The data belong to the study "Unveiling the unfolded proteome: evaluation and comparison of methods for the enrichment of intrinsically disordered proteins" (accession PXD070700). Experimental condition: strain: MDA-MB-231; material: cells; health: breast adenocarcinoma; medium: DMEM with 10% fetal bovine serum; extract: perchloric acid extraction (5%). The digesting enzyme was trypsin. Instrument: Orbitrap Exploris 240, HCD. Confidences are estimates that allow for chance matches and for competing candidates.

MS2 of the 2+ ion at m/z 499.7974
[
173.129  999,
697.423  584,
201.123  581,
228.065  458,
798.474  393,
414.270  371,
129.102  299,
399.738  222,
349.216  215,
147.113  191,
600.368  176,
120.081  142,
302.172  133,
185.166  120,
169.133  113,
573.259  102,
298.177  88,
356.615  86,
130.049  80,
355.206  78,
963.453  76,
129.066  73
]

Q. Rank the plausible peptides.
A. TVTPVSPLGK
Confidence: 99%
Alternative assignments: none

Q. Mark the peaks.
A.
| m/z | ion |
|---|---|
| 129.102 | y1-H2O+ |
| 147.113 | y1+ |
| 173.129 | a2+ |
| 201.123 | b2+ |
| 298.177 | int. VTP |
| 302.172 | b3+ |
| 349.216 | y7++ |
| 399.738 | y8++ |
| 414.270 | y4+ |
| 600.368 | y6+ |
| 697.423 | y7+ |
| 798.474 | y8+ |

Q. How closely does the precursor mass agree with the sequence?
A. The error is -0.5 ppm, given a calculated m/z of 499.7977.

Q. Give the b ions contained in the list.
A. b2 and b3.

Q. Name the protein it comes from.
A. UL16-binding protein 2 (ULBP2, Q9BZM5), residues 70 to 79 (not unique: other genes encoding it, 2).

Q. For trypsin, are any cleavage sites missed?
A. There are none.